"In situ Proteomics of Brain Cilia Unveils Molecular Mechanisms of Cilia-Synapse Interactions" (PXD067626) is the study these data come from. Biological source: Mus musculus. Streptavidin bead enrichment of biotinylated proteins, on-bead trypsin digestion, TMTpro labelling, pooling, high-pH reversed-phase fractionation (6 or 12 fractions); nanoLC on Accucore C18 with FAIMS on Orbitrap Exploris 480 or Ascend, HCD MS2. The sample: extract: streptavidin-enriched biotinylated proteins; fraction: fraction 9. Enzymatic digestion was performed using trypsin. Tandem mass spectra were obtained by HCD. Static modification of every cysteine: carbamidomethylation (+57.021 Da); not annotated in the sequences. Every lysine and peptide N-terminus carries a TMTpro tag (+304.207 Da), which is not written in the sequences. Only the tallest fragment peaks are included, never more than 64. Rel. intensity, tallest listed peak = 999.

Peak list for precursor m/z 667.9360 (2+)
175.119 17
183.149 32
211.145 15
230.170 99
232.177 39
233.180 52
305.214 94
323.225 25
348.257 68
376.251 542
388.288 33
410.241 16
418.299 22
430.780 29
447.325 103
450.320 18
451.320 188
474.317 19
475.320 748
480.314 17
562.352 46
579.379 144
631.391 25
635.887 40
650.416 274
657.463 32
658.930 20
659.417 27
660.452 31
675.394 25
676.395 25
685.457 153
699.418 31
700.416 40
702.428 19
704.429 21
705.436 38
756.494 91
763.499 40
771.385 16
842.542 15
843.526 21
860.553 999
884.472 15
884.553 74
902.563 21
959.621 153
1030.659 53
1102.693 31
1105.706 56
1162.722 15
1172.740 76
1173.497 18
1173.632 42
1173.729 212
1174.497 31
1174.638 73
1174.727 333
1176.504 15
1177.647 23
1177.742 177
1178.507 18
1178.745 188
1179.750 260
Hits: {"AVPIAQK": 0.99}
Mods: only the fixed ones
Chemical formula: C49[13C]14H109N11[15N]4O15
Calculated mass: 1333.8579 Da
Precursor mass error: -0.3 ppm
Measured neutral mass: 1333.857 Da
Order taken from the database: none
Annotated peaks:
451.320  y1
579.379  y2
650.416  y3
763.499  y4
860.553  y5
430.780  y5^2+
959.621  y6
480.314  y6^2+
376.251  b1
475.320  b2
685.457  b4
756.494  b5
884.553  b6
562.352  y2-NH3
843.526  y5-NH3
348.257  a1
447.325  a2
657.463  a4
658.930  parent-H2O^2+
659.417  parent-NH3^2+
183.149  internal PI-CO
211.145  internal PI
410.241  internal PIAQ
305.214  whole tag